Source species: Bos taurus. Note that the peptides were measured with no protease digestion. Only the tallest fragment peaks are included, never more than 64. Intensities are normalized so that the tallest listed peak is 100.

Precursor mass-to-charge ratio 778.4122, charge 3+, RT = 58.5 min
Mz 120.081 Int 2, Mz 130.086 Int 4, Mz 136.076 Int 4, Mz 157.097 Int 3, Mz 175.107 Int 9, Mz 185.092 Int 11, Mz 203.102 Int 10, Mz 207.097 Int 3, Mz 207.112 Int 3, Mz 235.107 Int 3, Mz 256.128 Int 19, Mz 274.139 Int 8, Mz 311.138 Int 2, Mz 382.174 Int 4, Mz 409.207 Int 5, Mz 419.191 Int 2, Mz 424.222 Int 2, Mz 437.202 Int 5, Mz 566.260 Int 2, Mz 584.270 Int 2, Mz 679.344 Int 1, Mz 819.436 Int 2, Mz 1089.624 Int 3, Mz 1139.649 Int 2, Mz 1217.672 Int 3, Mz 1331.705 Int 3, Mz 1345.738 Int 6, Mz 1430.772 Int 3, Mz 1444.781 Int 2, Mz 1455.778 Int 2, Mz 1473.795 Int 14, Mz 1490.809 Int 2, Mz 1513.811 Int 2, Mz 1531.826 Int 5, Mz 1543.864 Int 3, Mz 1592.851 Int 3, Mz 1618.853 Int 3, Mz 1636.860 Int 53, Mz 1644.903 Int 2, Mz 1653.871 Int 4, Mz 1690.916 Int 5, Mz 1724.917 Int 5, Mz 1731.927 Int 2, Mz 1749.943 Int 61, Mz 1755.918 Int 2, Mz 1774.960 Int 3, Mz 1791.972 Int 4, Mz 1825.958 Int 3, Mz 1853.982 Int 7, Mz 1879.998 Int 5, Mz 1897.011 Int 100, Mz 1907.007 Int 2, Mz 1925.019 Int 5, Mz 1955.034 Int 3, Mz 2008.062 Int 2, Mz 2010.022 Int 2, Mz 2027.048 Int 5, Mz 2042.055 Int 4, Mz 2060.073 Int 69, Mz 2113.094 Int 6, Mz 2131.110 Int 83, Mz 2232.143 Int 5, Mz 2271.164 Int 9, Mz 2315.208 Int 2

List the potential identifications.
TTAYFLYQQQGRLDKLTVTS
ID confidence: 99%

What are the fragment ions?
y2 +TS = 207.097, y10 = 1089.624, y11 +Q = 1217.672, y12 +Q = 1345.738, y13 +Q = 1473.795, y14 +Y = 1636.860, y15 +L = 1749.943, y16 +F = 1897.011, y17 +Y = 2060.073, y18 +A = 2131.110, y19 +T = 2232.143, b2 +TT = 203.102, b3 +A = 274.139, b4 +Y = 437.202, b5 +F = 584.270, y13-H2O = 1455.778, y14-H2O = 1618.853, y15-H2O = 1731.927, y16-NH3 = 1879.998, y17-H2O = 2042.055, y18-H2O = 2113.094, b2-H2O = 185.092, b3-H2O = 256.128, b4-H2O = 419.191, b5-H2O = 566.260, b6-H2O = 679.344, b17-H2O = 2010.022, a2 = 175.107, a4 = 409.207, int(AY-CO) = 207.112, int(AY) = 235.107, int(YF) = 311.138, int(AYF) = 382.174, int(YFL) = 424.222, immonium F = 120.081, immonium Y = 136.076

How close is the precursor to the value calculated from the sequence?
The error is +3.6 ppm, given a calculated m/z of 778.4094.

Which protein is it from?
Ia antigen-associated invariant chain (CD74, A0A3Q1MEG8), residues 50 to 69 (shared; other genes: 1).

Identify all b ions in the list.
b2, b3, b4 and b5.